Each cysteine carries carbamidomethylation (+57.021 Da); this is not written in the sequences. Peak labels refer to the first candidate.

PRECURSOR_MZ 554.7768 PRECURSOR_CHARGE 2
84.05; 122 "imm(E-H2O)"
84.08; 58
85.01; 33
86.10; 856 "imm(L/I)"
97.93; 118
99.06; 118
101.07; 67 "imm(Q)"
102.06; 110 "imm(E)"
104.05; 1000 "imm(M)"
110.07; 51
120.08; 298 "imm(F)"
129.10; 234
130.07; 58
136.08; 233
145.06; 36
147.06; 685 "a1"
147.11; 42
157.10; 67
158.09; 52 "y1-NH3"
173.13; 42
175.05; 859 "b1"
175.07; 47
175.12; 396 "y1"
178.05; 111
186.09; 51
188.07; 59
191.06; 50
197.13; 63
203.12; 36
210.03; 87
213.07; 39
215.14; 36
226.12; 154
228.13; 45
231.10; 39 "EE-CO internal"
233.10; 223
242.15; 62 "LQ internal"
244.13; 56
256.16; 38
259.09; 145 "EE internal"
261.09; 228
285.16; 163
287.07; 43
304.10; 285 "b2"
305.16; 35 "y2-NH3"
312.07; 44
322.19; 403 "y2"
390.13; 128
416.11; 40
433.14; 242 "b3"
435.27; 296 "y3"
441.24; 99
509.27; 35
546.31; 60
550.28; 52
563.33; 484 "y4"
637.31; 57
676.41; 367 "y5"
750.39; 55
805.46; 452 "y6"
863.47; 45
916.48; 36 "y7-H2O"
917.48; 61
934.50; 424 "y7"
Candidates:
- [Carbamyl]-MEELQLFR (0.90)
Modifications: carbamylation on the N-terminus; Calculated mass: 1107.5383 Da; Error: +0.7 ppm; Bonds covered: 7 of 7; Protein match: vesicle-fusing ATPase (NEMVEDRAFT_v1g190325, A7SJ61); Organism: Nematostella vectensis

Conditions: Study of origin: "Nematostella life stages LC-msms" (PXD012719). The sample was sourced from Nematostella vectensis. enzyme=trypsin. These are HCD spectra acquired on Q Exactive.